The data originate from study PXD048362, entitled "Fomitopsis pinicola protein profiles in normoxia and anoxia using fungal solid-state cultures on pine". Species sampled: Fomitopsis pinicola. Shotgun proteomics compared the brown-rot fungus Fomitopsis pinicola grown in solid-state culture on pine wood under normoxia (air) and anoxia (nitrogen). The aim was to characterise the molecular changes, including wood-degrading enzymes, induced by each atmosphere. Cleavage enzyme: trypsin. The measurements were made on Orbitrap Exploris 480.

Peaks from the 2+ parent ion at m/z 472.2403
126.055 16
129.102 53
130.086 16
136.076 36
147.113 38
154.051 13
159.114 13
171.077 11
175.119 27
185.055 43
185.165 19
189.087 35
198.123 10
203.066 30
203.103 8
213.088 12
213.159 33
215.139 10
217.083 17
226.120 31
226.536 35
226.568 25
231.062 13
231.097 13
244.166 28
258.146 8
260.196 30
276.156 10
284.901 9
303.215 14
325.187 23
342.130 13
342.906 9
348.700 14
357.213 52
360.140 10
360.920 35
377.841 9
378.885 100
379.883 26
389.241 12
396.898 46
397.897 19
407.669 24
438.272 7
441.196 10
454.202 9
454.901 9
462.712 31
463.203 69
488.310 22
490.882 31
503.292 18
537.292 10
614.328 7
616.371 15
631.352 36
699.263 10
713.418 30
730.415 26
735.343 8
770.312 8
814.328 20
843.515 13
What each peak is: 129.102 y1-H2O | 357.213 y6++ | 147.113 y1 | 713.418 y6 | 203.066 a2 | 488.310 y4 | 130.086 y1-NH3 | 616.371 y5 | 348.700 y6-NH3++ | 231.062 b2 | 389.241 y3 | 276.156 y2 | 258.146 y2-H2O
Proposed sequence: DDPQVLEK (confidence 99%)
Modifications: none; Elemental formula: C40H66N10O16; Calculated mass: 942.4658 Da; Error: +0.2 ppm; Intensity explained: 22%; Neutral mass: 942.466 Da; Order taken from the database: none